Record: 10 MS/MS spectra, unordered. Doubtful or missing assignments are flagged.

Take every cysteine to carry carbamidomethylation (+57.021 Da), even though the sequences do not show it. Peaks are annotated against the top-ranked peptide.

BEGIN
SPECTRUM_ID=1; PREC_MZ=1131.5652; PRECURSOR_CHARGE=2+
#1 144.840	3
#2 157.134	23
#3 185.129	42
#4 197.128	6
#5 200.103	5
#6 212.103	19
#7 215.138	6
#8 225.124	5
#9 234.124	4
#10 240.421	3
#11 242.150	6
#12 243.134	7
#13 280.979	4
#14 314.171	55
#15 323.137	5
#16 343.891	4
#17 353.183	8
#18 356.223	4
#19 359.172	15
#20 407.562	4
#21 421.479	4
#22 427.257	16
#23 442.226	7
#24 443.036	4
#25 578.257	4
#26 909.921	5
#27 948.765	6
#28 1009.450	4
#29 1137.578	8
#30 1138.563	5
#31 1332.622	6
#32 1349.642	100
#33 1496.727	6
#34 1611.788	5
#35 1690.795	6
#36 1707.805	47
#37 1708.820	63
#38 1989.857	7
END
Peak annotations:
mz,ion
1137.58,y10
1349.64,y12 +PD
1496.73,y13 +F
1707.81,y15 +PN
185.13,b2 +AI
314.17,b3 +E
427.26,b4 +L
1332.62,y12-NH3
1690.80,y15-NH3
909.92,y16-NH3 2+
157.13,a2
212.10,int(PN)
215.14,int(IE-CO)
225.12,int(IE-H2O)
242.15,int(LQ)
243.13,int(IE)
359.17,int(PNF)
1708.82,y15 iso1
Candidate sequences:
* AIELQPNFPDAYCNLANALK, 90%
PTMs: only the fixed ones | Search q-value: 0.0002 | Measured neutral mass: 2261.116 Da

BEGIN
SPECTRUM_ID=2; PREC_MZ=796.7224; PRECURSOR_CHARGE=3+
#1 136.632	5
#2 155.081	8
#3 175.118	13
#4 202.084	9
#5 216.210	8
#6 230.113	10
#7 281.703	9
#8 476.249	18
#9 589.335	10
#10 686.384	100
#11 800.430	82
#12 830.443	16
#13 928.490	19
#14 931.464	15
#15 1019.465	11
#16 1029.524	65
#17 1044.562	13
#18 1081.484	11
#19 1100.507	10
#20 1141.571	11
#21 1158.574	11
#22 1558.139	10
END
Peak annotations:
mz,ion
175.12,y1 +R
476.25,y4 +TAE
589.34,y5 +L
686.38,y6 +P
800.43,y7 +N
928.49,y8 +Q
1029.52,y9 +T
1158.57,y10 +E
155.08,b2 +GP
230.11,y4-NH3 2+
1141.57,y10-NH3
Candidate sequences:
* GPSGTVDTESVSLETQNPLTAER, 90%
PTMs: none | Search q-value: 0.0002 | From protein: COMM domain-containing protein 4 isoform X1 (LOC113499248, A0A7E5W4B3) | Species: Trichoplusia ni | Measured neutral mass: 2387.145 Da

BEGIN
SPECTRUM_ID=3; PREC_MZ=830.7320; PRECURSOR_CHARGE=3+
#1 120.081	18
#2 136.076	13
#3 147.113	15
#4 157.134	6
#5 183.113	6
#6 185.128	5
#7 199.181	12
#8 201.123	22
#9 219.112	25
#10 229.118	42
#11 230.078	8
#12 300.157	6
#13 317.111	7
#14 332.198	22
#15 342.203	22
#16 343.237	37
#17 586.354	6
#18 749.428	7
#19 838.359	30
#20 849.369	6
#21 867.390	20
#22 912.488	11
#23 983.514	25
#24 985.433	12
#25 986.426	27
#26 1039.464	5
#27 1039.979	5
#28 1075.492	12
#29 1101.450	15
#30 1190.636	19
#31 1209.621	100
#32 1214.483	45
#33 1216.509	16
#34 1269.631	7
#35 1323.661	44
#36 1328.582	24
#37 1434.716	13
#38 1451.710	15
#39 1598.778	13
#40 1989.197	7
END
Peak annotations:
mz,ion
147.11,y1 +K
343.24,y3 +PV
586.35,y5 +KD
749.43,y6 +Y
912.49,y7 +Y
983.51,y8 +A
1209.62,y10 +PE
1323.66,y11 +N
1451.71,y12 +Q
1598.78,y13 +F
229.12,b2 +LD
342.20,b3 +L
1039.46,b9
1434.72,y12-NH3
201.12,a2
157.13,int(LA-CO)
185.13,int(LA)
230.08,int(DN)
300.16,int(DLA)
317.11,int(SDN)
120.08,F immonium
136.08,Y immonium
Candidate sequences:
* LDLASDNYFQNPEAYYKDPVK, 99%
PTMs: none | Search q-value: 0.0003 | Measured neutral mass: 2489.174 Da

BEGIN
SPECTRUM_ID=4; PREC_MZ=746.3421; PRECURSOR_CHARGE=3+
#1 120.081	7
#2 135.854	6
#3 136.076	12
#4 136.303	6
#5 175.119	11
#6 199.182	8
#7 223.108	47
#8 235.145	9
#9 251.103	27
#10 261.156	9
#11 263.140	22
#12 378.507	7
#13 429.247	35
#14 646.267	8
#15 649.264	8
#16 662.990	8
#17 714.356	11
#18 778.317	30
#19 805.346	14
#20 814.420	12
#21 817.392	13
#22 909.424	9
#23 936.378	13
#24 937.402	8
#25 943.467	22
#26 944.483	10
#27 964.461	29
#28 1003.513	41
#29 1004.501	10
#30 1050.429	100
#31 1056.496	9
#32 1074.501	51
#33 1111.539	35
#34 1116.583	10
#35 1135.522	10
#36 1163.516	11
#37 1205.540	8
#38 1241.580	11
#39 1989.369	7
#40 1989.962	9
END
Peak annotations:
mz,ion
261.16,y2 +NK
429.25,y4 +PA
814.42,y7 +TFH
943.47,y8 +E
1074.50,y9 +M
805.35,b6
936.38,b7 +M
1050.43,b8 +N
1163.52,b9 +I
1056.50,y9-H2O
1135.52,a9
120.08,F immonium
Candidate sequences:
* EQRFDEMNIMETFHPANK, 90%
PTMs: none | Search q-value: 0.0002 | Measured neutral mass: 2236.004 Da

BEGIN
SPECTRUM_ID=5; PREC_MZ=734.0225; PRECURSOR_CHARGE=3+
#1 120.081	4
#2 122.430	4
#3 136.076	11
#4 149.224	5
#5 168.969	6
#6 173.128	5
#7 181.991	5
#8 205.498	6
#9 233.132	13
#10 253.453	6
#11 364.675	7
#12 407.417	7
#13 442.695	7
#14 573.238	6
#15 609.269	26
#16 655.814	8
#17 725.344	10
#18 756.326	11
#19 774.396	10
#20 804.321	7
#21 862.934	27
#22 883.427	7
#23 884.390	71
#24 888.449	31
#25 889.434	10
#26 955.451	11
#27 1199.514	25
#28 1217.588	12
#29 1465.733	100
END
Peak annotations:
mz,ion
774.40,y7
888.45,y8 +N
1217.59,y11 +SEI
609.27,b5
756.33,b6 +F
884.39,b7 +Q
442.70,b7 2+
1199.51,b10 +VSE
120.08,F immonium
136.08,Y immonium
Candidate sequences:
* SRYSDFQVSEINEQGEIAK, 90%
PTMs: none | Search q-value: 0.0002 | Measured neutral mass: 2199.046 Da

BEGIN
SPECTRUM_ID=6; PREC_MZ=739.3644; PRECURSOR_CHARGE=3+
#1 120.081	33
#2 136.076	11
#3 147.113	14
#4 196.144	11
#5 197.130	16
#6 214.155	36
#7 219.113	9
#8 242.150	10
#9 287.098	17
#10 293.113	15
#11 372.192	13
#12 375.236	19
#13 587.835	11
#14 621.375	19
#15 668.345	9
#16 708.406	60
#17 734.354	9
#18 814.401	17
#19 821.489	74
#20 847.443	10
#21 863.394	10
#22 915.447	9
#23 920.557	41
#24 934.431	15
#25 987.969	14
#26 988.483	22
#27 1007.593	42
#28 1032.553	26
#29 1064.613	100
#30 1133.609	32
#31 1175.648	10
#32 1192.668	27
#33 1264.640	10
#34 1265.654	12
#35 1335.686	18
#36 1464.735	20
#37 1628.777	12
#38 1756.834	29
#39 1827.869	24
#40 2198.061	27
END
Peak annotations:
mz,ion
147.11,y1 +K
847.44,y7
1032.55,y9 +GK
1133.61,y10 +T
1264.64,y11 +M
1335.69,y12 +A
668.35,y12 2+
1464.74,y13 +E
814.40,y14 2+ +Y
1756.83,y15 +E
1827.87,y16 +A
987.97,y17 2+ +F
242.15,b2 +QI
372.19,b3-NH3
734.35,b6-H2O
863.39,b7-H2O
934.43,b8-H2O
214.16,a2
120.08,F immonium
136.08,Y immonium
1265.65,y11 iso1
Candidate sequences:
* QIFAEYEAMTGKDIEETIK, 99%
PTMs: none | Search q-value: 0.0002 | From protein: Annexin (LOC113499683, A0A7E5W5V9) | Species: Trichoplusia ni | Measured neutral mass: 2215.071 Da

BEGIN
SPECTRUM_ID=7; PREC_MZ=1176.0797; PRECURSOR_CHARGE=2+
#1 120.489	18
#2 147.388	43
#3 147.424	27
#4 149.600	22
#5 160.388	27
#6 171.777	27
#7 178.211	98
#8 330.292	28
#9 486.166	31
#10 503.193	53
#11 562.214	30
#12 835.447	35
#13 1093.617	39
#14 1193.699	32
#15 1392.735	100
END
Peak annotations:
mz,ion
1093.62,y10
1392.74,y13 +AEV
486.17,b5
Candidate sequences:
* (pyro)-QDMAGCLTVAEVHQALGLDALR, 60%
* something else, 40%
Measured neutral mass: 2350.145 Da

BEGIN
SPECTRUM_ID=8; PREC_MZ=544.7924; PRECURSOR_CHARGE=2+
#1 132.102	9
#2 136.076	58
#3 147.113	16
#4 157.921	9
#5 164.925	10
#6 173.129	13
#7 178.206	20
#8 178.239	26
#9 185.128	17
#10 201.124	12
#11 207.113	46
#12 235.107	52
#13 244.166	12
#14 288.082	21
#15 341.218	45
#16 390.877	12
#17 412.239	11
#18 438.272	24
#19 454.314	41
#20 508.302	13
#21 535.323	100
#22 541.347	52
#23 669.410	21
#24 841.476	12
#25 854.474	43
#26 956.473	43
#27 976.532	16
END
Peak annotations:
mz,ion
147.11,y1 +K
244.17,y2 +P
341.22,y3 +P
438.27,y4 +P
535.32,y5 +P
854.47,y8 +ATF
235.11,b2 +YA
207.11,a2
136.08,Y immonium
Candidate sequences:
* YAATFPPPPK, 99%
PTMs: none | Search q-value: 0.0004 | From protein: DNA polymerase (LOC113492873, A0A7E5VDK4) | Species: Trichoplusia ni | Measured neutral mass: 1087.570 Da

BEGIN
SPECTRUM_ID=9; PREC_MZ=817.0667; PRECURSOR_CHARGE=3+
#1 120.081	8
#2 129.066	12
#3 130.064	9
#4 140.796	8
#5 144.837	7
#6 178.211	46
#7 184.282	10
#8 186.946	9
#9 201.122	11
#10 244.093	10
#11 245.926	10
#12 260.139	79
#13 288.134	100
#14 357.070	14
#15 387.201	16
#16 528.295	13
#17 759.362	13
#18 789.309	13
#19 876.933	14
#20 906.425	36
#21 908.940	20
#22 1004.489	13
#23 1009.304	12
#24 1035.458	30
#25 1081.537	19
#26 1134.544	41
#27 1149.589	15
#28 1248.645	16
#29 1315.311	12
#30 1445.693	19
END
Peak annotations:
mz,ion
759.36,y7
906.43,y8 +F
1035.46,y9 +E
1134.54,y10 +V
908.94,y16 2+
1081.54,y19 2+ +VFV
288.13,b2 +TW
387.20,b3 +V
876.93,y16-CH4SO 2+
260.14,a2
120.08,F immonium
Candidate sequences:
* TWVFVHSM(ox)PTIVEFSHETASK, 90%
PTMs: oxidation on M8 | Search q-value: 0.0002 | From protein: Protein disulfide-isomerase (LOC113501048, A0A7E5WAY7) | Species: Trichoplusia ni | Measured neutral mass: 2448.178 Da

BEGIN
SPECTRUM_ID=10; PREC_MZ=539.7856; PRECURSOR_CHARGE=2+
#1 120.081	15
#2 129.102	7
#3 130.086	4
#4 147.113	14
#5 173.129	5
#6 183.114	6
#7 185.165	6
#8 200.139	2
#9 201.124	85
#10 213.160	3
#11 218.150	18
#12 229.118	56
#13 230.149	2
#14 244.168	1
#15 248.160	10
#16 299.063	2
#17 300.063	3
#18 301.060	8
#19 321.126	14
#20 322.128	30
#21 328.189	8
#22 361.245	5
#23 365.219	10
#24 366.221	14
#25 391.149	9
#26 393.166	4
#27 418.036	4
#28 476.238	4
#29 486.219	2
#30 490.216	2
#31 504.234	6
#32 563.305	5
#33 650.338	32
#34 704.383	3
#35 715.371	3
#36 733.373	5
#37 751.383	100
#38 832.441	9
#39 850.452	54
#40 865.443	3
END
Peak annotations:
mz,ion
147.11,y1 +K
248.16,y2 +T
361.25,y3 +I
563.31,y5 +SD
650.34,y6 +S
751.38,y7 +T
850.45,y8 +V
229.12,b2 +DL
328.19,b3 +V
129.10,y1-H2O
130.09,y1-NH3
230.15,y2-H2O
733.37,y7-H2O
832.44,y8-H2O
201.12,a2
185.17,int(LV-CO)
213.16,int(LV)
391.15,int(TSSD)
Candidate sequences:
* DLVTSSDITK, 99%
PTMs: none | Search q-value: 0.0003 | Measured neutral mass: 1077.557 Da

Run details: The study covers Spodoptera frugiperda and Trichoplusia ni. Enzyme: trypsin. Charge deconvolution was applied to those fragments whose charge was readable.